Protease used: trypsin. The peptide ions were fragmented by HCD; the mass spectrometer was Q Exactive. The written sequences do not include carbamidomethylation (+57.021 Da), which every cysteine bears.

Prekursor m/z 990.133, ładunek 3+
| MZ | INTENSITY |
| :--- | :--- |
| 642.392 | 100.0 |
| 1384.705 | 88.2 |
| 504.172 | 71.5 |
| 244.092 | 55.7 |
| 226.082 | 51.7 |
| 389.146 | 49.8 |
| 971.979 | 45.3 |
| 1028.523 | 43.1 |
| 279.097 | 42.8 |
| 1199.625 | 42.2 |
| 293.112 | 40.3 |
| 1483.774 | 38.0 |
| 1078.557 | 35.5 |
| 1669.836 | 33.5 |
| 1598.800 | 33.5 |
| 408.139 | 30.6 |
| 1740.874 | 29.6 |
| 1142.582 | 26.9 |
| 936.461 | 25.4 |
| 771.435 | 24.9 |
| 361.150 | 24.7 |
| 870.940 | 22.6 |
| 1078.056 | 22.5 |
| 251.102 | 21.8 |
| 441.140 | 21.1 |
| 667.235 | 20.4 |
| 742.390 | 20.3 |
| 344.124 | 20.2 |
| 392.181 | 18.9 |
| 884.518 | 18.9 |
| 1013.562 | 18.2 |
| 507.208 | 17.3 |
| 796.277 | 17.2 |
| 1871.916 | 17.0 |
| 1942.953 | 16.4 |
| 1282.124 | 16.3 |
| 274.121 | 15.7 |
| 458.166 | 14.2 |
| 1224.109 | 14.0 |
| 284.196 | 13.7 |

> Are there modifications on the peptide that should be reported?
No modification to report.

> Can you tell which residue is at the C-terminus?
K (lysine).

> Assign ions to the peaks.
642.392 [y5], 771.435 [y6], 884.518 [y7], 1013.562 [y8], 1199.625 [y10], 1384.705 [y12], 1483.774 [y13], 742.390 [y13 2+], 1598.800 [y14], 1669.836 [y15], 1740.874 [y16], 870.940 [y16 2+], 1871.916 [y17], 936.461 [y17 2+], 1942.953 [y18], 971.979 [y18 2+], 1028.523 [y19 2+], 1078.056 [y20 2+], 1142.582 [y21 2+], 1224.109 [y22 2+], 244.092 [b2], 226.082 [b2-H2O], 389.146 [b3-H2O], 504.172 [b4-H2O], 667.235 [b5-H2O], 796.277 [b6-H2O], 251.102 [int YD-CO], 274.121 [int AMA], 279.097 [int YD], 284.196 [int VIA], 293.112 [int YE], 392.181 [int YEV], 408.139 [int DYE], 507.208 [int DYEV], 1078.557 [y20 2+ 13C]

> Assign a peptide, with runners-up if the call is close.
ENYDYEVIAMAADVGQGEELEPLREK
Estimated confidence: 99%
Also possible: none

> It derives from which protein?
Argininosuccinate synthase (argG, A3DBU1, Acetivibrio thermocellus), residues 26 to 51.

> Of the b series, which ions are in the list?
b2.

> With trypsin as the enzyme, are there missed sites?
No cut occurred after R24, so the count is 1.

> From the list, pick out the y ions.
y5, y6, y7, y8, y10, y12, y13, y14, y15, y16, y17, y18, y19, y20, y21 and y22.